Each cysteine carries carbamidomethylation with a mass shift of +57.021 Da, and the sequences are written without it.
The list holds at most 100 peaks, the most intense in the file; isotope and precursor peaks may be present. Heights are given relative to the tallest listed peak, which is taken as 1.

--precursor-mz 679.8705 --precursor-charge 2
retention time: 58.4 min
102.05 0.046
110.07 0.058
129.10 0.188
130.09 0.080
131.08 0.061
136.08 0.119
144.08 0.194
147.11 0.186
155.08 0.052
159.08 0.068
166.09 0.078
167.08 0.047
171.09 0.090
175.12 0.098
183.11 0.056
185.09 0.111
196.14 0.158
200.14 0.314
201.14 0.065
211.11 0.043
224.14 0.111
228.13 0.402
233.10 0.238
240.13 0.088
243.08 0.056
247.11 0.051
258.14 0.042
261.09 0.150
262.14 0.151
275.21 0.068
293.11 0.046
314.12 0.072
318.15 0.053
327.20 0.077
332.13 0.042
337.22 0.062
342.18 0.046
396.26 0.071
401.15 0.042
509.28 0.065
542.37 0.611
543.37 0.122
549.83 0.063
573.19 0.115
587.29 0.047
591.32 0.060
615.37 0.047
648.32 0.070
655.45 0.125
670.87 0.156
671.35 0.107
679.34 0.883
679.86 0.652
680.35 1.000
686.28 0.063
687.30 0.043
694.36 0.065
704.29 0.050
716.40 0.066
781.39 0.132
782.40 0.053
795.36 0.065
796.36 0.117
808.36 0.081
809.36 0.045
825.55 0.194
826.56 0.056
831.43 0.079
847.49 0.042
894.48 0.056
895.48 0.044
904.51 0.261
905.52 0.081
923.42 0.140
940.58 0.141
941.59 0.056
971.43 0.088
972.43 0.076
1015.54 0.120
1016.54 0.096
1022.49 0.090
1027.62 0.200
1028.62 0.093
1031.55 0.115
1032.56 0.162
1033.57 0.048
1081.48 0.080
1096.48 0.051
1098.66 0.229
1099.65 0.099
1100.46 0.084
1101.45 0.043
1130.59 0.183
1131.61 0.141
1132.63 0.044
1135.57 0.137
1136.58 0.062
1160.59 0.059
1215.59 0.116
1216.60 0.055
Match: EMASN(deam)GLIPGIKK
Estimated confidence: 0.99
Other contenders: none found
Modifications: deamidation on N5 | Chemical formula: C59H103N15O19S | Theoretical neutral mass: 1357.7275 Da | Explained intensity: 30% | Bonds covered: 8 of 12 | From protein: Small ribosomal subunit protein uS14 (rpsN, A0A6N2REK5) | Species: Bacteroides intestinalis | Observed mass: 1357.726 Da | Order not fixed by the main ion series: E1-M2, G6-L7, P9-I11
Assigned peaks: 542.37 y5; 233.10 a2; 1098.66 y11; 1027.62 y10; 825.55 y8; 129.10 y1-18; 147.11 y1; 670.87 precursor-18^2+; 261.09 b2; 940.58 y9; 655.45 y6; 543.37 y5 isotope; 573.19 b6-18; 671.35 precursor-17^2+; 1099.65 y11 isotope; 1028.62 y10 isotope; 130.09 y1-17; 314.12 b3-18; 396.26 internal PGIK; 275.21 y2; 549.83 y11^2+; 686.28 b7-18; 941.59 y9 isotope; 243.08 b2-18; 826.56 y8 isotope; 704.29 b7; 102.05 a1; 401.15 b4-18; 332.13 b3

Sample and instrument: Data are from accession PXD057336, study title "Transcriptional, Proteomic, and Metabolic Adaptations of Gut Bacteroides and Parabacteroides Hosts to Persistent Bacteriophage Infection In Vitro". Proteolytic enzyme: trypsin. The measurements used Orbitrap Exploris 480 as the mass spectrometer and HCD for fragmentation.